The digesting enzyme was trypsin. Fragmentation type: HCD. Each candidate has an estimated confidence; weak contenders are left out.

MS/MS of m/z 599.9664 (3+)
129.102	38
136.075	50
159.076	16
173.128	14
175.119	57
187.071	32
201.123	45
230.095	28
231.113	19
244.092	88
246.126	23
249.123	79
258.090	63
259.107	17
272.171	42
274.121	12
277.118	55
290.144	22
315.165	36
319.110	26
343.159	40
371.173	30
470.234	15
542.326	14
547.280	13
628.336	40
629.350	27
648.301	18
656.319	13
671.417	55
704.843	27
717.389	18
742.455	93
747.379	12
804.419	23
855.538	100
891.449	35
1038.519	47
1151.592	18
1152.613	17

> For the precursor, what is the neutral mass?
Computed: 1796.877 Da. Method: (m/z − 1.00728) × 3.

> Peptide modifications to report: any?
Yes, the following: carbamidomethylation on C5.

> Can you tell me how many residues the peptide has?
15 residues long.

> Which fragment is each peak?
175.119 y1 +R; 290.144 y2 +D; 547.280 y4 +KE; 717.389 y6 +GI; 804.419 y7 +S; 891.449 y8 +S; 1038.519 y9 +F; 1151.592 y10 +I; 656.319 y11++ +C[+57.0215]; 704.843 y12++ +P; 470.234 y12+++; 277.118 b2 +EF; 259.107 b2-H2O; 249.123 a2; 371.173 internal IPC[+57.0215]

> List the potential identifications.
1. EFIPC[+57.0215]IFSSGIKEDR: near certain